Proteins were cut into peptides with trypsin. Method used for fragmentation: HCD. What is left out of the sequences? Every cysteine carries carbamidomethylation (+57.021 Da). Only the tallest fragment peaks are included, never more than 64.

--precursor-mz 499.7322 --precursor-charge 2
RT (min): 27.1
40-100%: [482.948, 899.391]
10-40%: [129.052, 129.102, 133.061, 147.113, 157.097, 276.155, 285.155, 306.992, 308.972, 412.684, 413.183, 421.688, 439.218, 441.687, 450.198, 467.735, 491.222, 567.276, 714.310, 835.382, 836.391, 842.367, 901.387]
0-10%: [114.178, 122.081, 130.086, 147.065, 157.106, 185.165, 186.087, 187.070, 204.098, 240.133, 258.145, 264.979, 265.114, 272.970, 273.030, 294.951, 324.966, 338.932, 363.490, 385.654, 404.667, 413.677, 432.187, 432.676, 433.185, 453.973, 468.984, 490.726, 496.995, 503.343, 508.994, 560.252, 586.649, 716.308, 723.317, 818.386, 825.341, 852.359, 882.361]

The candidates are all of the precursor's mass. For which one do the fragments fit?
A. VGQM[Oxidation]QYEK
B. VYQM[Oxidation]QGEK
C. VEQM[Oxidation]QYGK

Answer: A

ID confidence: 0.99
What each peak is: 129.102 a_2, 130.086 y_1-NH3, 147.113 y_1, 157.097 b_2, 186.087 int GQ, 258.145 y_2-H2O, 276.155 y_2, 285.155 b_3, 412.684 y_6-H2O(2+), 421.688 y_6(2+), 432.187 b_4, 439.218 y_3, 441.687 y_7-NH3(2+), 450.198 y_7(2+), 467.735 parent-CH4SO(2+), 490.726 parent-H2O(2+), 491.222 parent-NH3(2+), 560.252 b_5, 567.276 y_4, 714.310 y_5, 723.317 b_6, 825.341 y_6-NH3, 842.367 y_6, 852.359 b_7, 882.361 y_7-NH3, 899.391 y_7